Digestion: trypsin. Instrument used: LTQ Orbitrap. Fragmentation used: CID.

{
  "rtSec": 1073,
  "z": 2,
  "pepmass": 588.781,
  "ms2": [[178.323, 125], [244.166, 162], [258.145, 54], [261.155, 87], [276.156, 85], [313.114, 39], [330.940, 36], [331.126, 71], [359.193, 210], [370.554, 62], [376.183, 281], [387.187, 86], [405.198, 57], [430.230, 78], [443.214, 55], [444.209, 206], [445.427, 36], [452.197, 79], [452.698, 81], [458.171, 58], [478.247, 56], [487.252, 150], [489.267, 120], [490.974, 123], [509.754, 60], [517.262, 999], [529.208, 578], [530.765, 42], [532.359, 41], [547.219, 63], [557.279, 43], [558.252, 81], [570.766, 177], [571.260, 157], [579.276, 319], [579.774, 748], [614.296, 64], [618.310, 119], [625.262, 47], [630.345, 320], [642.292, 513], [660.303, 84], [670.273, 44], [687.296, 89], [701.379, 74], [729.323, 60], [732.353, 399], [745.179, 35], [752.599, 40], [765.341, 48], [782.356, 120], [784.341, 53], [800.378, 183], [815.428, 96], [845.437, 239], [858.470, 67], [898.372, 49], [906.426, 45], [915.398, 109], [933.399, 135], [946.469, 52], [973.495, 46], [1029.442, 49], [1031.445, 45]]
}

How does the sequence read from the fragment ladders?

The precursor has m/z 588.781 and charge 2+, which gives a neutral mass of 1175.547 Da.

In the y series, reading runs from the C-terminus and begins at water plus a proton (19.018):
y2 244.166: +225.148 = a gap that could be K + P
y3 359.193: +115.027 = D
y4 430.230: +71.037 = A
y5 517.262: +87.032 = S
y6 630.345: +113.083 = L/I
y7 701.379: +71.034 = A
y8 815.428: +114.049 = N
y9 946.469: +131.041 = M
From the last y ion to the intact peptide (MH+): 230.09 = a gap that could be E + T

From a start of one proton (1.007), the b ions read from the N-terminal end:
b? 547.219: +546.212 = a gap, not read here
b? 660.303: +113.084 = L/I
b? 933.399: +273.096 = a gap that could be C(+57.02) + L/I, or S + W
Last b ion to whole peptide (MH+, less water): 225.15 = a gap that could be K + P

Partial sequence: <230.09>MNALSAD<225.148>. Leu and Ile weigh the same, so both are written L.

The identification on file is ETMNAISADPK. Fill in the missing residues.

ET accounts for the 230.09 gap (calc. 230.090).
PK accounts for the 225.148 gap (calc. 225.148).
The whole peptide comes to 1175.549 Da, against 1175.547 measured.

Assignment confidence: 99%
Peaks accounted for:
y2+	244.17
y3+	359.19
internal ISAD	387.19
y4+	430.23
b4-H2O+	458.17
y5+	517.26
b5-H2O+	529.21
b5+	547.22
precursor-H2O++	579.77
y6+	630.35
b6-H2O+	642.29
b6+	660.30
y7+	701.38
b7-H2O+	729.32
y8+	815.43
b9+	933.40
y9+	946.47